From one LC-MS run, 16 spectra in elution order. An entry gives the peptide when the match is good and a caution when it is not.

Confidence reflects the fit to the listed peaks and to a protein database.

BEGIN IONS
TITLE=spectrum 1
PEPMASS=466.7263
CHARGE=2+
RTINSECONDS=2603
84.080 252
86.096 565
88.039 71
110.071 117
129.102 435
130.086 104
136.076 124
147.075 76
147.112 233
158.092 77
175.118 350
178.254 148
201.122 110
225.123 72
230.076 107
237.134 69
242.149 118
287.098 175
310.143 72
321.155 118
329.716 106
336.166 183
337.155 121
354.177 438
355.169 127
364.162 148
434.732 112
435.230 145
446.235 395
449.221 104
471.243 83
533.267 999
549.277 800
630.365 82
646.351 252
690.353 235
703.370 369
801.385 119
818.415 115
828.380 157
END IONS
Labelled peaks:
mz,ion
175.118,y1
446.235,y4
533.267,y5
646.351,y6
703.370,y7
230.076,b2
287.098,b3
158.092,y1-NH3
201.122,internal IS
86.096,Imm-L/I
Rank 1: NN[+0.9840]GISPSSR - 90%; alternatively N[+0.9840]NGISPSSR - 5%
Positional isomers that this scan does not fully resolve.
Formula: C36H61N13O16; Theoretical neutral mass: 931.4359 Da; Explained intensity: 40%

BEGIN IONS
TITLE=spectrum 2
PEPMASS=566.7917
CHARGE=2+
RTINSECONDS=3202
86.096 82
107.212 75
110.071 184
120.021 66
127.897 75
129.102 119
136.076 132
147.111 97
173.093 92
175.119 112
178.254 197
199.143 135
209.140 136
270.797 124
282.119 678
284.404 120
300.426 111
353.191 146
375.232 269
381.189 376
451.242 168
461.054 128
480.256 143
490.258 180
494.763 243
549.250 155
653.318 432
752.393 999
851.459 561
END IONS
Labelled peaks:
mz,ion
175.119,y1
375.232,y3
490.258,y4
653.318,y5
752.393,y6
851.459,y7
494.763,y8 2+
282.119,b3
381.189,b4
480.256,b5
353.191,a4
199.143,internal VV
86.096,Imm-L/I
110.071,Imm-H
136.076,Imm-Y
Rank 1: GSHVVYN[+0.9840]SIR - 98%
Formula: C49H77N15O16; Theoretical neutral mass: 1131.5673 Da; Explained intensity: 74%

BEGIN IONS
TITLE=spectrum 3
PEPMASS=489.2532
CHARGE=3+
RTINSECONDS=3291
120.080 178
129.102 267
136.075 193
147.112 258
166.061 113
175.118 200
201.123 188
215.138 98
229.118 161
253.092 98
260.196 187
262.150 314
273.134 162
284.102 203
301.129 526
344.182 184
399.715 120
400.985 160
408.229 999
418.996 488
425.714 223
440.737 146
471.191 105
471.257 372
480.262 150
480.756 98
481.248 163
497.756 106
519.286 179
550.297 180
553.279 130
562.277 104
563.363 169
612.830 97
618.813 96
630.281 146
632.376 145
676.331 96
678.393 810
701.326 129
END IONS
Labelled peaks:
mz,ion
175.118,y1
440.737,y7 2+
497.756,y8 2+
562.277,y9 2+
618.813,y10 2+
229.118,b2
553.279,y9-H2O 2+
201.123,a2
Rank 1: EVLENPDHDLKR picked at isotope +1 - 75%

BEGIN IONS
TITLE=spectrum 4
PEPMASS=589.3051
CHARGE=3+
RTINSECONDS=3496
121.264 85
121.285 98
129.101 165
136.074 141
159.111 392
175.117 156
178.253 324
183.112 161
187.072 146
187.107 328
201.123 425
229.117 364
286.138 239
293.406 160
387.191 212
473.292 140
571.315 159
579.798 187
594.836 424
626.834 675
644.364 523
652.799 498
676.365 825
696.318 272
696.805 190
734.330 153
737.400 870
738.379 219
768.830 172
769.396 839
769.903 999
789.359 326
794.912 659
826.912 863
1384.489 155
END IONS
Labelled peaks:
mz,ion
175.117,y1
626.834,y10 2+
676.365,y11 2+
769.396,y13 2+
826.912,y14 2+
229.117,b2
286.138,b3
644.364,y11-CH4SO 2+
737.400,y13-CH4SO 2+
794.912,y14-CH4SO 2+
696.318,b7-H2O
201.123,a2
769.903,y13 2+ 13C
Rank 1: LN[+0.9840]GEVAERPQHLVM[+15.9949]R - 85%
Formula: C74H124N24O24S; Theoretical neutral mass: 1764.8941 Da; Explained intensity: 61%

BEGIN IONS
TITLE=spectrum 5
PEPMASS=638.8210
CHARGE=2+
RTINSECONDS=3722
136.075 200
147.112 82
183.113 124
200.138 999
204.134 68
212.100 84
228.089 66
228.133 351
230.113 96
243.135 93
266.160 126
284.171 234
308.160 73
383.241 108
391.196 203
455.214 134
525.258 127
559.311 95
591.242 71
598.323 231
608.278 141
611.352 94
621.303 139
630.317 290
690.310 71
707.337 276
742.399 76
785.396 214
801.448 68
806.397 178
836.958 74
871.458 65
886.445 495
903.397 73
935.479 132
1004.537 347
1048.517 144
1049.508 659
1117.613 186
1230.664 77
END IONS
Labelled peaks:
mz,ion
147.112,y1
284.171,y2
383.241,y3
611.352,y5
785.396,y6
886.445,y7
1049.508,y8
525.258,y8 2+
228.133,b2
391.196,b3
266.160,y2-H2O
200.138,a2
630.317,parent-NH3 2+
136.075,Imm-Y
Rank 1: NLYTC[+71.0371]EVVHK - 90%

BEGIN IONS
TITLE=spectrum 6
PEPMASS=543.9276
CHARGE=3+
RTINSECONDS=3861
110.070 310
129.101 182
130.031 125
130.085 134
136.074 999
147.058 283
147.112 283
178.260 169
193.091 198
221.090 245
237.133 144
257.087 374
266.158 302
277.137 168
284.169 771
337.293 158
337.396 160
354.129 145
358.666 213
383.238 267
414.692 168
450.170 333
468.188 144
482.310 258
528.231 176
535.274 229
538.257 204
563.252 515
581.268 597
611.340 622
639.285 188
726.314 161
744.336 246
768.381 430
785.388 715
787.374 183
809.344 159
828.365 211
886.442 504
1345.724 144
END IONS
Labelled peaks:
mz,ion
147.112,y1
284.169,y2
383.238,y3
482.310,y4
611.340,y5
785.388,y6
886.442,y7
468.188,b4
581.268,b5
744.336,b6
129.101,y1-H2O
130.085,y1-NH3
266.158,y2-H2O
768.381,y6-NH3
450.170,b4-H2O
563.252,b5-H2O
726.314,b6-H2O
828.365,b7-NH3
538.257,parent-NH3 3+
237.133,internal VH
110.070,Imm-H
136.074,Imm-Y
Rank 1: ESHNLYTC[+71.0371]EVVHK - 90%

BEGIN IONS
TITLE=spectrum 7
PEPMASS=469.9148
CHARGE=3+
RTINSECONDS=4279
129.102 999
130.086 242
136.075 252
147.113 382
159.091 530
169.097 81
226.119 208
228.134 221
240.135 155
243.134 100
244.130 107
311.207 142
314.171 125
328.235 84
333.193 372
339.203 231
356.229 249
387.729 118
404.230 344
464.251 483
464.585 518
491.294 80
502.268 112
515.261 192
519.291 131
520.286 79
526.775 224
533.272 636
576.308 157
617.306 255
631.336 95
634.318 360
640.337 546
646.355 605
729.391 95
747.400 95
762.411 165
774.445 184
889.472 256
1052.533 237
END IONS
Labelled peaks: -
Rank 1: unassigned

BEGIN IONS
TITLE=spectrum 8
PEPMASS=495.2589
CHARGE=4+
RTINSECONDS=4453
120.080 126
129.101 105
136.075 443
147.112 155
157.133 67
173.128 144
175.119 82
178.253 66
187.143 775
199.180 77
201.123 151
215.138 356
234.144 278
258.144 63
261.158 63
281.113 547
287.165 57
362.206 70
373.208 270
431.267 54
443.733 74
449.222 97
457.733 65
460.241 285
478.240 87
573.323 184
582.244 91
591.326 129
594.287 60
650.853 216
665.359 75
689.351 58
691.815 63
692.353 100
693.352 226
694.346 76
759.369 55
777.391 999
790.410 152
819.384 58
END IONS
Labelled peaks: -
Rank 1: no confident match

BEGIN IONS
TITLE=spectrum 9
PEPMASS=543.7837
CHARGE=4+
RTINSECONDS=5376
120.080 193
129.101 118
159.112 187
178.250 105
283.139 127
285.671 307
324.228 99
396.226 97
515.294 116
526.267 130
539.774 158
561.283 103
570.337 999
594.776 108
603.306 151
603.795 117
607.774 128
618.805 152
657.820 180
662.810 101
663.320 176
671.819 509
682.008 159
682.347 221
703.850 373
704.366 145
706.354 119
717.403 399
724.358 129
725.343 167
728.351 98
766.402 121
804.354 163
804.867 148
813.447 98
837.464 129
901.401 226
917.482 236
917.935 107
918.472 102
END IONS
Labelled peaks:
mz,ion
570.337,y5
285.671,y5 2+
717.403,y6
804.354,y14 2+
682.008,y18 3+
671.819,b12 2+
594.776,b11-NH3 2+
662.810,b12-H2O 2+
283.139,internal PAN
324.228,internal PIL
396.226,internal PANL
120.080,Imm-F
682.347,y18 3+ 13C
Rank 1: KPILISAAEEDHIFPANLR plus a calcium ion in place of two protons (+37.947 Da), site not determined - 40%

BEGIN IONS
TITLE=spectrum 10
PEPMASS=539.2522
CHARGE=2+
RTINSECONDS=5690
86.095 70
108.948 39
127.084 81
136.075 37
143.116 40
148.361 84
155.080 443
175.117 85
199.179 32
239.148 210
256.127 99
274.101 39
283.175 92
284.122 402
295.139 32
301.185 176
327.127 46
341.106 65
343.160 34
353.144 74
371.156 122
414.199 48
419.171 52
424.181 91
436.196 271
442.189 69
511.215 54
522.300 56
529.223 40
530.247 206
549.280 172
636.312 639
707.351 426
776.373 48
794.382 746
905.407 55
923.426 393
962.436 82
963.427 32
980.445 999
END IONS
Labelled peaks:
mz,ion
175.117,y1
436.196,y3
549.280,y4
636.312,y5
707.351,y6
794.382,y7
923.426,y8
980.445,y9
155.080,b2
284.122,b3
371.156,b4
442.189,b5
529.223,b6
419.171,y3-NH3
776.373,y7-H2O
905.407,y8-H2O
962.436,y9-H2O
963.427,y9-NH3
353.144,b4-H2O
424.181,b5-H2O
511.215,b6-H2O
127.084,a2
256.127,a3
343.160,a4
414.199,a5
530.247,parent-H2O 2+
274.101,internal GES
86.095,Imm-L/I
Rank 1: PGESASISC[+71.0371]R - 90%

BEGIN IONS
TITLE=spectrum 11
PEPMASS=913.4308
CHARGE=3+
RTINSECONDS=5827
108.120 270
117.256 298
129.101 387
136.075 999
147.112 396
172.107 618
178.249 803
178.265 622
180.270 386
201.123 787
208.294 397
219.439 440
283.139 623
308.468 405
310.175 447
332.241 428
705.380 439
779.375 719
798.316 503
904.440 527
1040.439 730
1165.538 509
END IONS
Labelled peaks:
mz,ion
147.112,y1
310.175,y2
798.316,y6
1040.439,y8
201.123,b2
129.101,y1-H2O
283.139,internal PGQ
136.075,Imm-Y
Rank 1: LSAPGQPGLYIDQDELEIDEDEYK picked at isotope +1 - 60%

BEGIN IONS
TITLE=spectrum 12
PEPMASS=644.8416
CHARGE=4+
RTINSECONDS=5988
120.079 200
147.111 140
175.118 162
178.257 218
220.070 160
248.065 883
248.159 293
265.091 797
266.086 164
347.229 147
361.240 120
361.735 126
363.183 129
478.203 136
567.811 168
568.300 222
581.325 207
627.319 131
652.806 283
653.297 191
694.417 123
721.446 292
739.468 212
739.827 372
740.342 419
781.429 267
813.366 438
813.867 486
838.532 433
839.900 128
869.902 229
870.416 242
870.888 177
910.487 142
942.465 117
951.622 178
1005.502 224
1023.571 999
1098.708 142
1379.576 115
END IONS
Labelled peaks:
mz,ion
147.111,y1
248.159,y2
363.183,y3
652.806,y11 2+
739.827,y12 2+
813.366,y13 2+
869.902,y14 2+
739.468,b7
838.532,b8
951.622,b9
721.446,b7-H2O
120.079,Imm-F
813.867,y13 2+ 13C
Rank 1: KVLPTLSVLFC[+71.0371]GEIDHFKN[+0.9840]DTK - 90%

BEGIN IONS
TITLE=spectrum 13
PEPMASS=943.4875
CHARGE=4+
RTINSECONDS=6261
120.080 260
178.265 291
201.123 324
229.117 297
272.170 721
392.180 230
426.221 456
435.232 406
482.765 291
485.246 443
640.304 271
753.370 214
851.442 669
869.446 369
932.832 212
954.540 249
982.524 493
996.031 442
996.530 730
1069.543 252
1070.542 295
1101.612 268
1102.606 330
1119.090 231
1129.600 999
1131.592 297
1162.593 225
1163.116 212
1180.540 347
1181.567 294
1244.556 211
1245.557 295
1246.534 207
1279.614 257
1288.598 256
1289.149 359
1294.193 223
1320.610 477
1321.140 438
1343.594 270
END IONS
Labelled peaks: -
Rank 1: not identified

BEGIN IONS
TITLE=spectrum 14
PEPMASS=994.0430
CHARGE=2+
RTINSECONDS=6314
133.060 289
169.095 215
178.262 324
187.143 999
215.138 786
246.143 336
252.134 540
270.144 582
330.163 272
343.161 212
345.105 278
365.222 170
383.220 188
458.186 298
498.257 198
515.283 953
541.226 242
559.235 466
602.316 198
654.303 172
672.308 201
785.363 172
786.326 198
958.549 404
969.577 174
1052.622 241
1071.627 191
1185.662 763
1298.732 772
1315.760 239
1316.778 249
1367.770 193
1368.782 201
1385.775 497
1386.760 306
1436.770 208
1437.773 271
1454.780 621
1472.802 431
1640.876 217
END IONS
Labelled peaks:
mz,ion
1386.760,y13
1298.732,b12
330.163,y3-NH3
Rank 1: VRMNVLADALKSINNAEK picked at isotope +1 - 40%; alternatively M[+15.9949]PRPQPPRDPVGLRAQR - 20%
The fragments do not clearly separate these candidates.

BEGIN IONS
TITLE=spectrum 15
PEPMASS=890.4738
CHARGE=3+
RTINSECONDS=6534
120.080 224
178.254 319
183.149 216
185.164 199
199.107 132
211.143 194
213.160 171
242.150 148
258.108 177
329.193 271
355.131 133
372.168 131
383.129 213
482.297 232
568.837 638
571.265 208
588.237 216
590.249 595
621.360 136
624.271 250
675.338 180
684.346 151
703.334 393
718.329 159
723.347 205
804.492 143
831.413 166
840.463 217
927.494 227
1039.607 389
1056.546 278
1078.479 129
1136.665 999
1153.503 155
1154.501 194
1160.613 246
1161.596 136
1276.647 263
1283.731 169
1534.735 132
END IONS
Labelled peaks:
mz,ion
1039.607,y10
1136.665,y11
568.837,y11 2+
1283.731,y12
927.494,y17 2+
211.143,b2
590.249,b5
703.334,b6
1160.613,b21-NH3 2+
183.149,a2
675.338,a6
185.164,internal IV-CO
213.160,internal IV
372.168,internal YAH
120.080,Imm-F
Rank 1: LPEVC[+47.9847]ILYAHQAFPPAIVNLVADK - 40%

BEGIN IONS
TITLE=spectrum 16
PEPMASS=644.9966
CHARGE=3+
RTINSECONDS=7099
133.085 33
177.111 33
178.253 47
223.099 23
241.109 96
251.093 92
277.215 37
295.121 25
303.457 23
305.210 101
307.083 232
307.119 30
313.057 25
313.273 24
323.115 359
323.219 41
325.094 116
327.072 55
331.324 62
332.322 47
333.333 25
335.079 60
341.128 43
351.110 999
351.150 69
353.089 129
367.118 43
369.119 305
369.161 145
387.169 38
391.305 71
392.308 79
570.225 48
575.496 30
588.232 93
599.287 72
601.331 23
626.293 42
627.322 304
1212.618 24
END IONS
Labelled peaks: -
Rank 1: no reliable match

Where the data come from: The sample: organism: Saccharomyces cerevisiae. Digestion of the proteins employed trypsin. Fragmentation was done with HCD.